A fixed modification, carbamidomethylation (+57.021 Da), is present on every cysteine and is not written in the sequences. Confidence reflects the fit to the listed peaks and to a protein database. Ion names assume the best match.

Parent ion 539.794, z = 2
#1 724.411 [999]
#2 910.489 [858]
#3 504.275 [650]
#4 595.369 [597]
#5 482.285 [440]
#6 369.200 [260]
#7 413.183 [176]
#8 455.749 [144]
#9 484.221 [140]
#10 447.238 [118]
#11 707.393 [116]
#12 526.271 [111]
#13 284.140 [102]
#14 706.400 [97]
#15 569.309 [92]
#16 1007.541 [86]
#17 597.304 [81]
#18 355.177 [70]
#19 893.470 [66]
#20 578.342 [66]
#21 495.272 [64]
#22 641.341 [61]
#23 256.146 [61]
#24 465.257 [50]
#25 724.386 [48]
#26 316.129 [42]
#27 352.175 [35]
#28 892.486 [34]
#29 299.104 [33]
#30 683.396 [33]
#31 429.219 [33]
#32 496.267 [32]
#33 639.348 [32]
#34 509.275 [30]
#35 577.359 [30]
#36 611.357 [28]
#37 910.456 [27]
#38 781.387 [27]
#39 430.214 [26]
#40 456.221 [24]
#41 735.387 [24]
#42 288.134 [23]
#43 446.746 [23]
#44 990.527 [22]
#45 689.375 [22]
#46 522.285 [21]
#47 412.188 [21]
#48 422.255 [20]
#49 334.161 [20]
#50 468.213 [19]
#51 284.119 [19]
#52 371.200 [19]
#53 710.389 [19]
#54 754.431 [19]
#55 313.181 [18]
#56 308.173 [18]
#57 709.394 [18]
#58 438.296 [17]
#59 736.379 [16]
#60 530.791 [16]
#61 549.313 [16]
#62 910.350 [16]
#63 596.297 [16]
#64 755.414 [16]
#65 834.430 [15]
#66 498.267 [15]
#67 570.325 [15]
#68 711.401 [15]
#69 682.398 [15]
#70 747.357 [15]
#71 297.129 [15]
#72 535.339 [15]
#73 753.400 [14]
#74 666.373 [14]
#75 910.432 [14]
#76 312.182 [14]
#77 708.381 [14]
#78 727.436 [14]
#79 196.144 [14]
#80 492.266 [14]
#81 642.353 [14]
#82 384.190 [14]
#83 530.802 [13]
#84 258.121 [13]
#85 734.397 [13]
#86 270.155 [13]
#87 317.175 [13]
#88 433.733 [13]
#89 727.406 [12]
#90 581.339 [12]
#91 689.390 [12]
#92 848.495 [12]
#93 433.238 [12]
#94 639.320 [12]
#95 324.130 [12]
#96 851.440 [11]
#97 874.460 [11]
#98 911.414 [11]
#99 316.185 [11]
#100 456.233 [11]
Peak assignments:
m/z 312.182: y2 +HR
m/z 369.200: y3 +G
m/z 482.285: y4 +L
m/z 595.369: y5 +L
m/z 724.411: y6 +E
m/z 910.489: y7 +W
m/z 455.749: y7++
m/z 1007.541: y8 +P
m/z 504.275: y8++
m/z 355.177: b3 +APW
m/z 484.221: b4 +E
m/z 597.304: b5 +L
m/z 710.389: b6 +L
m/z 352.175: y3-NH3
m/z 465.257: y4-NH3
m/z 578.342: y5-NH3
m/z 706.400: y6-H2O
m/z 892.486: y7-H2O
m/z 893.470: y7-NH3
m/z 446.746: y7-H2O++
m/z 447.238: y7-NH3++
m/z 495.272: y8-H2O++
m/z 569.309: a5
m/z 682.398: a6
m/z 530.791: prec-H2O++
m/z 256.146: internal-PW-CO
m/z 284.140: internal-PW
m/z 288.134: internal-WE-CO
m/z 308.173: internal-LGH
m/z 316.129: internal-WE
m/z 413.183: internal-PWE
m/z 526.271: internal-PWEL
m/z 639.348: internal-PWELL
Peptide: APWELLGHR 0.99
Modified residues: none
Calculated mass: 1077.5720 Da
Matched intensity: 81%
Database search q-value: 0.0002
Neutral mass: 1077.573 Da
Order not shown by the fragments: H8-R9

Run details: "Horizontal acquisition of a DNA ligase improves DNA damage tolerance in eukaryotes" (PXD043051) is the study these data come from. The analysed material came from Adineta vaga. Conditions of this sample: material: whole animal soluble protein extract. Proteins were proteolysed with trypsin. Note that the instrument was timsTOF Pro.